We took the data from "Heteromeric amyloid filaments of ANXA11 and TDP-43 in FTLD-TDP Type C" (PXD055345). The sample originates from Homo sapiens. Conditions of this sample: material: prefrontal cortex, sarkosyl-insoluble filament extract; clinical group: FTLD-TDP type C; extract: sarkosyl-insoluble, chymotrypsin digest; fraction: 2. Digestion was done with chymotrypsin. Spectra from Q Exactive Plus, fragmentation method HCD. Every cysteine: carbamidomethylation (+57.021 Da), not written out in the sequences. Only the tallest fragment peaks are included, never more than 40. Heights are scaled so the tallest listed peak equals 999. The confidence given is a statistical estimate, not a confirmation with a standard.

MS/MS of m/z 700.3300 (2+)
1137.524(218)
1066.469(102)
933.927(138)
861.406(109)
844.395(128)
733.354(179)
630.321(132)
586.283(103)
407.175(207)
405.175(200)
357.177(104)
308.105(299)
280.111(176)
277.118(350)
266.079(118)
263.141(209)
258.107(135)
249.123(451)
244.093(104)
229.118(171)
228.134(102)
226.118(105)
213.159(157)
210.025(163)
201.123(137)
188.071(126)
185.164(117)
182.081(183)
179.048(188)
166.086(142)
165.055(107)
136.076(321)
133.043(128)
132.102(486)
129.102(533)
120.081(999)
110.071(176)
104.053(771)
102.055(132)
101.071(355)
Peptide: FEQFGKVDDAML
Match confidence: good
Other candidates: none close
PTMs: none
Theoretical neutral mass: 1398.6490 Da
Precursor mass error: -2.5 ppm
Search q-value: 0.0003
Protein's organism: Homo sapiens
Neutral mass: 1398.645 Da
Stretches of unproven order: F1-E2, F4-D9
Assignments:
101.071	imm. Q
102.055	imm. E
104.053	imm. M
120.081	imm. F
132.102	y1
249.123	a2
258.107	int. EQ
263.141	y2
277.118	b2
405.175	b3
1066.469	b9
1137.524	b10